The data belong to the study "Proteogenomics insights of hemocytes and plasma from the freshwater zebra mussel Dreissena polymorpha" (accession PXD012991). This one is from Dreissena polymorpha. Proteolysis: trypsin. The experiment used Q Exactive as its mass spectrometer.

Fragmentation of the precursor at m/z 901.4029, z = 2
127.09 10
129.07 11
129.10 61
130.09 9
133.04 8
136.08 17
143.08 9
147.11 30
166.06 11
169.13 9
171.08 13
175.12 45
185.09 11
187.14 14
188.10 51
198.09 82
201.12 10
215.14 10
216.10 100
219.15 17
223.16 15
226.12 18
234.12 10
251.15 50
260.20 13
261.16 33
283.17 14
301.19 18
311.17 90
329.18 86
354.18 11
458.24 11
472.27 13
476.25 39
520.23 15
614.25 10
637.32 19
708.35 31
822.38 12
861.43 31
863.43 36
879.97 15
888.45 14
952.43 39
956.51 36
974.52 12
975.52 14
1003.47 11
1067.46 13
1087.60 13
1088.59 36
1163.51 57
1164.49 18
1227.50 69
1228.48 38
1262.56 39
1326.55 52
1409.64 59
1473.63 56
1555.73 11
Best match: NTIFVC[+57.0215]DEDATM[+15.9949]ELK, secure, 99%
Monoisotopic mass: 1800.7910 Da | Intensity explained: 63% | Bonds covered: 10 of 14 | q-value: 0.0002 | Protein match: Glucosamine-6-phosphate isomerase (DPMN_115620, A0A9D4QTI7) | Measured neutral mass: 1800.791 Da
Fragment annotation:
127.09 10 unknown
129.07 11 unknown
129.10 61 y1-H2O
130.09 9 y1-NH3
133.04 8 C(cam) immonium
136.08 17 unknown
143.08 9 unknown
147.11 30 y1
166.06 11 unknown
169.13 9 unknown
171.08 13 unknown
175.12 45 unknown
185.09 11 unknown
187.14 14 int(TI-CO)
188.10 51 a2
198.09 82 b2-H2O
201.12 10 unknown
215.14 10 int(TI)
216.10 100 b2
219.15 17 unknown
223.16 15 unknown
226.12 18 unknown
234.12 10 unknown
251.15 50 unknown
260.20 13 y2
261.16 33 int(IF)
283.17 14 unknown
301.19 18 a3
311.17 90 b3-H2O
329.18 86 b3
354.18 11 unknown
458.24 11 b4-H2O
472.27 13 y4-CH4SO
476.25 39 b4
520.23 15 unknown
614.25 10 y10(2+)
637.32 19 y5
708.35 31 y6
822.38 12 unknown
861.43 31 unknown
863.43 36 unknown
879.97 15 unknown
888.45 14 unknown
952.43 39 y8
956.51 36 unknown
974.52 12 unknown
975.52 14 unknown
1003.47 11 y9-CH4SO
1067.46 13 y9
1087.60 13 unknown
1088.59 36 unknown
1163.51 57 unknown
1164.49 18 unknown
1227.50 69 y10
1228.48 38 unknown
1262.56 39 y11-CH4SO
1326.55 52 y11
1409.64 59 y12-CH4SO
1473.63 56 y12
1555.73 11 unknown